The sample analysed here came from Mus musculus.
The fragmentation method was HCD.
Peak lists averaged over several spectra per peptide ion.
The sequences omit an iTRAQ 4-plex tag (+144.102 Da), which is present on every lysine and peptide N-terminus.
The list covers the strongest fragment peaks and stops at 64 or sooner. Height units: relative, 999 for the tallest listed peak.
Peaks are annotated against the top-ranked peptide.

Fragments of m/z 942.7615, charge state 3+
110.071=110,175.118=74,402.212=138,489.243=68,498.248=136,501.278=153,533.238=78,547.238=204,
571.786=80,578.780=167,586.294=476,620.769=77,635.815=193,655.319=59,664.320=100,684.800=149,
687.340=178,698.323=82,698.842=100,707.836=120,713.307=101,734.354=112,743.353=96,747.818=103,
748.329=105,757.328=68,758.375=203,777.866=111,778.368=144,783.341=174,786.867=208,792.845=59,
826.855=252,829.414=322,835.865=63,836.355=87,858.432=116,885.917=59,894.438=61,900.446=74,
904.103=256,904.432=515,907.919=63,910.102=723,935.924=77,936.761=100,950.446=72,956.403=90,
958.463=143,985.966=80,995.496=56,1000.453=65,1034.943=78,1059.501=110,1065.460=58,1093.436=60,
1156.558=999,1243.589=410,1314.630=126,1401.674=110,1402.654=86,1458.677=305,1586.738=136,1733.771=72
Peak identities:
175.118 y1+ +R
489.243 y5+
586.294 y6+ +P
687.340 y7+ +T
758.375 y8+ +A
829.414 y9+ +A
958.463 y10+ +E
1059.501 y11+ +T
1156.558 y12+ +P
578.780 y12++
1243.589 y13+ +S
1314.630 y14+ +A
1401.674 y15+ +S
1458.677 y16+ +G
1586.738 y17+ +Q
935.924 y19++ +HF
1000.453 y20++ +E
698.323 b5+
956.403 b7+ +EE
547.238 b8++ +H
620.769 b9++ +F
684.800 b10++ +Q
713.307 b11++ +G
835.865 b14++ +SAS
1034.943 b18++
402.212 b3-H3PO4+
501.278 b4-H3PO4+
858.432 b7-H3PO4+
995.496 b8-H3PO4+
498.248 b8-H3PO4++
571.786 b9-H3PO4++
635.815 b10-H3PO4++
664.320 b11-H3PO4++
707.836 b12-H3PO4++
747.818 b12-H2O++
743.353 b13-H3PO4++
783.341 b13-H2O++
786.867 b14-H3PO4++
826.855 b14-H2O++
885.917 b16-H3PO4++
950.446 b17-H3PO4++
985.966 b18-H3PO4++
910.102 precursor-H3PO4+++
936.761 precursor-H2O+++
110.071 H immonium
748.329 b12-H2O++ isotope
836.355 b14++ isotope
1402.654 y15+ isotope
ID: TSS(ph)VVEEHFQGSASPTEAATPAAGDR
Est. probability: 0.35
Runners-up: T(ph)SSVVEEHFQGSASPTEAATPAAGDR (0.35); TS(ph)SVVEEHFQGSASPTEAATPAAGDR (0.25)
Source protein: Zinc finger ZZ-type and EF-hand domain-containing protein 1 (Zzef1, Q5SSH7)
Organism: Mus musculus